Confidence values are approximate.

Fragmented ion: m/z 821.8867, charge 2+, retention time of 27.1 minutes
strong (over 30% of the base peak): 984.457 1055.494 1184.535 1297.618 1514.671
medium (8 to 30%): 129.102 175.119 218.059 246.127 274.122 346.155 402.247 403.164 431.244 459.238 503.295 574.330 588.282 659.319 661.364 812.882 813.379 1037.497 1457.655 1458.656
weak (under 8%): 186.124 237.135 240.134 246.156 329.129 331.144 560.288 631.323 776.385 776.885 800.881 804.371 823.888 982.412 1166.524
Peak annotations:
mz,ion
1055.494,y10
1184.535,y11
984.457,y9
1514.671,y14
1297.618,y12
661.364,y7
175.119,y1
813.379,parent-NH3²⁺
659.319,b6
588.282,b5
431.244,a4
346.155,b3
1458.656,y13 isotope
459.238,b4
503.295,y5
1457.655,y13
218.059,int(GC[Carbamidomethyl])
274.122,int(C[Carbamidomethyl]L)
246.127,int(C[Carbamidomethyl]L-CO)
812.882,parent-H2O²⁺
402.247,y4
574.330,y6
403.164,int(C[Carbamidomethyl]LE)
246.156,y2
560.288,a5
631.323,a6
186.124,b2
804.371,b7-H2O
331.144,int(GC[Carbamidomethyl]L)
329.129,b3-NH3
1166.524,y11-H2O
982.412,b8
Candidate sequences:
1. KGC[Carbamidomethyl]LEAYC[Carbamidomethyl]SATGVAR, 99%
Molecular formula: C67H111N21O23S2; Error: -0.9 ppm; Bonds covered: 12 of 14; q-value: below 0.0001; Order not shown by the fragments: Y7-C8, G12-V13

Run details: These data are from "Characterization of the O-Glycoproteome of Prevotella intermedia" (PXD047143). The sample was taken from Prevotella intermedia ATCC 25611 = DSM 20706. The sample: strain: ATCC 25611. The protein sample was treated with trypsin for digestion. The instrument was Orbitrap Fusion Lumos.